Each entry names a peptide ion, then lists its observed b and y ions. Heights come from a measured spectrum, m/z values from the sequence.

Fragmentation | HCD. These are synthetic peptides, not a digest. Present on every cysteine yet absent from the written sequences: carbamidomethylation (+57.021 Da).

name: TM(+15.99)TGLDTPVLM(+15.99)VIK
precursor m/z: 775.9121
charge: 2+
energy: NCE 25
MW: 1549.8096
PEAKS
(147.11,9) [y(1)]
(249.09,96) [b(2)]
(260.20,9) [y(2)]
(350.14,31) [b(3)]
(359.27,11) [y(3)]
(407.16,23) [b(4)]
(506.30,11) [y(4)]
(520.24,23) [b(5)]
(619.38,12) [y(5)]
(635.27,21) [b(6)]
(651.87,8) [y(12)^2+]
(718.45,3) [y(6)]
(725.39,6) [y(13)^2+]
(736.32,15) [b(7)]
(815.51,76) [y(7)]
(916.55,48) [y(8)]
(932.44,3) [b(9)]
(1031.58,74) [y(9)]
(1045.52,3) [b(10)]
(1144.66,20) [y(10)]
(1192.56,4) [b(11)]
(1201.69,43) [y(11)]
(1291.63,3) [b(12)]
(1302.73,100) [y(12)]
(1404.71,2) [b(13)]
$$$$

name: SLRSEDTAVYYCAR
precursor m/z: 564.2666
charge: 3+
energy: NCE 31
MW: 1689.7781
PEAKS
(175.12,6) [y(1)]
(246.16,4) [y(2)]
(285.13,3) [y(4)^2+]
(344.67,2) [b(6)^2+]
(357.22,2) [b(3)]
(366.66,9) [y(5)^2+]
(395.19,6) [b(7)^2+]
(406.19,28) [y(3)]
(416.19,1) [y(6)^2+]
(430.71,6) [b(8)^2+]
(569.25,71) [y(4)]
(573.30,4) [b(5)]
(688.33,17) [b(6)]
(732.31,100) [y(5)]
(789.37,19) [b(7)]
(831.38,27) [y(6)]
(860.41,66) [b(8)]
(902.42,4) [y(7)]
(959.48,25) [b(9)]
(1122.54,3) [b(10)]
$$$$

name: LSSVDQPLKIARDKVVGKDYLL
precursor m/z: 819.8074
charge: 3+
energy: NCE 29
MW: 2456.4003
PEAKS
(132.10,15) [y(1)]
(201.12,52) [b(2)]
(245.19,27) [y(2)]
(288.16,12) [b(3)]
(502.25,21) [b(5)]
(708.39,21) [y(6)]
(712.40,12) [b(13)^2+]
(745.44,12) [y(13)^2+]
(776.45,100) [b(14)^2+]
(825.98,12) [b(15)^2+]
(904.03,15) [b(17)^2+]
(914.56,97) [y(16)^2+]
(978.59,36) [y(17)^2+]
(1025.59,21) [b(19)^2+]
(1036.10,73) [y(18)^2+]
(1085.63,21) [y(19)^2+]
(1107.12,64) [b(20)^2+]
(1129.15,30) [y(20)^2+]
(1163.66,15) [b(21)^2+]
(1172.67,39) [y(21)^2+]
(1376.79,9) [y(12)]
$$$$

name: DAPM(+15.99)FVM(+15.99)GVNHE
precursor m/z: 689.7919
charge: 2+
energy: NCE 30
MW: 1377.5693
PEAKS
(187.07,3) [b(2)]
(284.12,2) [b(3)]
(285.12,9) [y(2)]
(399.16,7) [y(3)]
(431.16,3) [b(4)]
(498.23,1) [y(4)]
(548.23,2) [y(9)^2+]
(555.25,9) [y(5)]
(578.23,2) [b(5)]
(596.76,100) [y(10)^2+]
(632.28,1) [y(11)^2+]
(677.30,1) [b(6)]
(702.29,12) [y(6)]
(801.36,13) [y(7)]
(948.42,20) [y(8)]
(1095.46,5) [y(9)]
(1192.51,2) [y(10)]
$$$$

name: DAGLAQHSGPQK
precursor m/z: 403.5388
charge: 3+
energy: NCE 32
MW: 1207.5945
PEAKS
(147.11,52) [y(1)]
(187.07,93) [b(2)]
(244.09,31) [b(3)]
(275.17,7) [y(2)]
(327.17,34) [y(6)^2+]
(372.22,31) [y(3)]
(391.20,10) [y(7)^2+]
(426.72,62) [y(8)^2+]
(429.25,52) [y(4)]
(483.26,14) [y(9)^2+]
(511.77,48) [y(10)^2+]
(516.28,97) [y(5)]
(653.34,100) [y(6)]
(781.40,17) [y(7)]
(852.43,52) [y(8)]
$$$$

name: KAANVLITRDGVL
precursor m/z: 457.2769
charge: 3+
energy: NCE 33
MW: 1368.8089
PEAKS
(132.10,100) [y(1)]
(200.14,3) [b(2)]
(271.18,4) [b(3)]
(385.22,14) [b(4)]
(484.29,71) [b(5)]
(541.82,4) [b(10)^2+]
(559.32,6) [y(5)]
(570.33,18) [b(11)^2+]
(597.37,21) [b(6)]
(619.86,10) [b(12)^2+]
(660.37,55) [y(6)]
(773.45,78) [y(7)]
(886.54,6) [y(8)]
(1082.63,2) [b(10)]
(1139.65,1) [b(11)]
$$$$

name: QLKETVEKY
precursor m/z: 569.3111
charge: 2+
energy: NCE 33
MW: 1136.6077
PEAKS
(182.08,60) [y(1)]
(242.15,16) [b(2)]
(310.18,100) [y(2)]
(370.24,4) [b(3)]
(414.73,1) [b(7)^2+]
(439.22,26) [y(3)]
(448.74,18) [y(7)^2+]
(478.77,35) [b(8)^2+]
(499.29,11) [b(4)]
(505.28,7) [y(8)^2+]
(538.29,15) [y(4)]
(600.34,8) [b(5)]
(639.33,27) [y(5)]
(699.40,15) [b(6)]
(768.38,27) [y(6)]
(828.45,21) [b(7)]
(896.47,58) [y(7)]
(1009.56,8) [y(8)]
$$$$